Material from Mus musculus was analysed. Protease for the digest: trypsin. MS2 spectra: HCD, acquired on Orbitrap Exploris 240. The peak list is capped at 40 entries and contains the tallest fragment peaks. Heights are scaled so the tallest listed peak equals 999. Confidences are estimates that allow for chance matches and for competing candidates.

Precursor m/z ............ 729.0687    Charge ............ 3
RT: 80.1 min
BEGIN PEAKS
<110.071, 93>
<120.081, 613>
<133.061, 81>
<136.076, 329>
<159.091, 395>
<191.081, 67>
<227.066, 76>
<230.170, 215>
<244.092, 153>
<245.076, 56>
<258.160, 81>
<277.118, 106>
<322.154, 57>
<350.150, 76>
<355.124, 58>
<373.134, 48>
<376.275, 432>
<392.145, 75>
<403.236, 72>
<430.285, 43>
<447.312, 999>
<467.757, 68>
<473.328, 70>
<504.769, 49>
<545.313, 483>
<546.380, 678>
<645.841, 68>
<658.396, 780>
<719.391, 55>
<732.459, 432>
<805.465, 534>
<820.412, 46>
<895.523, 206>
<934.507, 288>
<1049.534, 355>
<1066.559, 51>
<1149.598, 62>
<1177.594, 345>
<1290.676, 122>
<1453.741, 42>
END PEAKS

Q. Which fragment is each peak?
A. 376.275 is y1, 447.312 is y2, 546.380 is y3, 732.459 is y4, 895.523 is y5, 430.285 is b2, 545.313 is b3, 658.396 is b4, 805.465 is b5, 934.507 is b6, 1049.534 is b7, 1177.594 is b8, 1290.676 is b9, 1453.741 is b10, 1149.598 is a8, 227.066 is internal ED-H2O, 244.092 is internal DQ, 245.076 is internal ED, 277.118 is internal FE, 322.154 is internal YW-CO, 350.150 is internal YW, 355.124 is internal EDQ-H2O, 373.134 is internal EDQ, 392.145 is internal FED, 120.081 is F immonium, 136.076 is Y immonium, 159.091 is W immonium, 230.170 is tag ion

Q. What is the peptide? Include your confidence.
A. (tmt)-SLDIFEDQLYWVAK(tmt)
ID confidence: 0.99